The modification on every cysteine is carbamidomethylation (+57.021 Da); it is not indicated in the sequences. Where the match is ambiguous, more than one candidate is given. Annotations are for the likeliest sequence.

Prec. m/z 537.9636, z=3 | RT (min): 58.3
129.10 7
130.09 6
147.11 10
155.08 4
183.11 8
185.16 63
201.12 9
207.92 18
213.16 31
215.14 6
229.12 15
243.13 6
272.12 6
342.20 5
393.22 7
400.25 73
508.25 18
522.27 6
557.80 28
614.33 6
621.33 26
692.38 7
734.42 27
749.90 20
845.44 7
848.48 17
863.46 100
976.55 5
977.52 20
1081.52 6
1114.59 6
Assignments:
y1-H2O 129.10
y1-NH3 130.09
y1 147.11
a2 201.12
b2 229.12
int DGV 272.12
y7-H2O++ 342.20
y4 400.25
y10++ 557.80
y11++ 614.33
y13++ 692.38
y14++ 749.90
y8 848.48
y9 977.52
y10 1114.59
Top hit: IDGVLHEFTTVPGVK - firm, 99%
Chemical formula: C74H118N18O22; Calculated monoisotopic mass: 1610.8668 Da; Protein: DNA-directed RNA polymerase subunit alpha (rpoA, A0A9R0NRB7); Residues the ladder does not order: G3-V4, F8-V11, P12-V14

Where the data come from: Species of origin: Amycolatopsis mediterranei S699. Experimental condition: material: cells. Digestion of the proteins employed trypsin. The instrument used was Q Exactive.